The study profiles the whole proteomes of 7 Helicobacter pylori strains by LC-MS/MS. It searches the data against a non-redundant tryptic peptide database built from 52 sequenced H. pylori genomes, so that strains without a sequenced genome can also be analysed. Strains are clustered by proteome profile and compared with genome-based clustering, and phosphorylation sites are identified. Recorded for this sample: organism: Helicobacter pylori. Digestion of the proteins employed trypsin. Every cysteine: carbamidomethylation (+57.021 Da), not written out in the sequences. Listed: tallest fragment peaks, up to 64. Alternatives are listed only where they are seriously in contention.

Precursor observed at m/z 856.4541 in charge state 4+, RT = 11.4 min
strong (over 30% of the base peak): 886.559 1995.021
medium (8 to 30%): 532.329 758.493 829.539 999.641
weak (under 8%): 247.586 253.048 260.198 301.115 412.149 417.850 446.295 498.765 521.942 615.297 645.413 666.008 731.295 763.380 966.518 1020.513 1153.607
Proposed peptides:
1. APHLLLLAGIQGDEPGGFNAANLFLM[Oxidation]HYSVLK, very likely
Modifications: oxidation on M26
Elemental formula: C158H244N40O43S
Precursor error: +0.5 ppm
Matched intensity: 82%
Cleavages seen: 10 of 31
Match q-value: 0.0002
Stretches of unproven order: A1-L5, Q11-E14, P15-L23, F24-Y28, S29-V30, L31-K32
Fragment ions: 886.559 (b(9)), 1995.021 (y(18)), 999.641 (b(10)), 758.493 (b(7)), 829.539 (b(8)), 532.329 (b(5)), 1153.607 (y(9)), 301.115 (internal-QGD), 645.413 (b(6)), 260.198 (y(2)), 446.295 (y(4))